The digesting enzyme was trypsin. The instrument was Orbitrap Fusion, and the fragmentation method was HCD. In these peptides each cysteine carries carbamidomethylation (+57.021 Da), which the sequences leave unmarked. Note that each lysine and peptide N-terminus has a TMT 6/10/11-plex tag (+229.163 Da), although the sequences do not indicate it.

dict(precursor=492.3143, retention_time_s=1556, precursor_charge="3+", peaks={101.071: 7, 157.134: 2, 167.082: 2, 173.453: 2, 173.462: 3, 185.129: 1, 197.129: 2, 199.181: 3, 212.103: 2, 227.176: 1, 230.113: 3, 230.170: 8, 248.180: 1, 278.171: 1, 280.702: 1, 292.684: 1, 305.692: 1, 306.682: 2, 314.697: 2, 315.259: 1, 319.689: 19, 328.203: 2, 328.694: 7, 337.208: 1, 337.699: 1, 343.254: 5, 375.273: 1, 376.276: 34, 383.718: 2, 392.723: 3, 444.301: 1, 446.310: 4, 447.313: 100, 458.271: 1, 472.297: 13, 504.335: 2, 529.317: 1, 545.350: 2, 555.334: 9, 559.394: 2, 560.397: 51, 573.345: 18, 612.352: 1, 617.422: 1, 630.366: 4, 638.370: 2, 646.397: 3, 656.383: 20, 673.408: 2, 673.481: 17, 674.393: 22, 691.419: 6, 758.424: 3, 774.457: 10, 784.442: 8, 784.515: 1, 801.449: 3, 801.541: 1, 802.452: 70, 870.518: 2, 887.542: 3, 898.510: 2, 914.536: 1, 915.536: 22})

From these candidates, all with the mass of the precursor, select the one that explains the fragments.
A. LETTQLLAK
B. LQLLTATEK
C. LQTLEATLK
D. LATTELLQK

A fits best.

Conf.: 99%
Peak identities: {"376.276": "y1", "447.313": "y2", "560.397": "y3", "280.702": "y3^2+", "673.481": "y4", "801.541": "y5", "343.254": "b1", "472.297": "b2", "573.345": "b3", "674.393": "b4", "802.452": "b5", "915.536": "b6", "784.515": "y5-17", "555.334": "b3-18", "656.383": "b4-18", "784.442": "b5-18", "898.510": "b6-17", "315.259": "a1", "444.301": "a2", "545.350": "a3", "646.397": "a4", "774.457": "a5", "887.542": "a6", "157.134": "int. LA-28", "185.129": "int. LA", "199.181": "int. LL-28", "212.103": "int. TQ-18", "227.176": "int. LL", "230.113": "int. TQ", "101.071": "Q immonium", "230.170": "intact tag"}